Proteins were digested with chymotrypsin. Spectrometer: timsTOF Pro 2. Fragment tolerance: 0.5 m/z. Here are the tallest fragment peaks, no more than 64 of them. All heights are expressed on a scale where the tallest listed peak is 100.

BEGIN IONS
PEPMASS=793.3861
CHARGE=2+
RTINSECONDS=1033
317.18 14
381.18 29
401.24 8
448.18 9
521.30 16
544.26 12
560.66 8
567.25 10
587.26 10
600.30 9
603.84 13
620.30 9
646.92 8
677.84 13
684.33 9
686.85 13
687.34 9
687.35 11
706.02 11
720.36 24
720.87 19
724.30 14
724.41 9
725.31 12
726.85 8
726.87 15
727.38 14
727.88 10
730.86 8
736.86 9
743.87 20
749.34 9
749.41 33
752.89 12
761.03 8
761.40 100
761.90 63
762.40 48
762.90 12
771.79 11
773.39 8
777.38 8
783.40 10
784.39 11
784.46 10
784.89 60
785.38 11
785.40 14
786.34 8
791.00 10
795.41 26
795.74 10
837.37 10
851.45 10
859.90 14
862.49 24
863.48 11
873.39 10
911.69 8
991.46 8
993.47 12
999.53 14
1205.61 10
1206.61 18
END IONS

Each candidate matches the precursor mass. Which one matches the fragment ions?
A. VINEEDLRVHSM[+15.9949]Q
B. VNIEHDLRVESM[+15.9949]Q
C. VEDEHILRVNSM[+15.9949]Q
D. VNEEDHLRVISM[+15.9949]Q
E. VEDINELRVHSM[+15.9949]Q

D, which is VNEEDHLRVISM[+15.9949]Q.

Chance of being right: 99%
Ion assignments:
381.18 y3
587.26 b5
686.85 y11++
724.30 b6
743.87 y12++
749.41 y6
784.39 p-H2O++
837.37 b7
862.49 y7
863.48 y7 isotope
993.47 b8
999.53 y8
1205.61 b10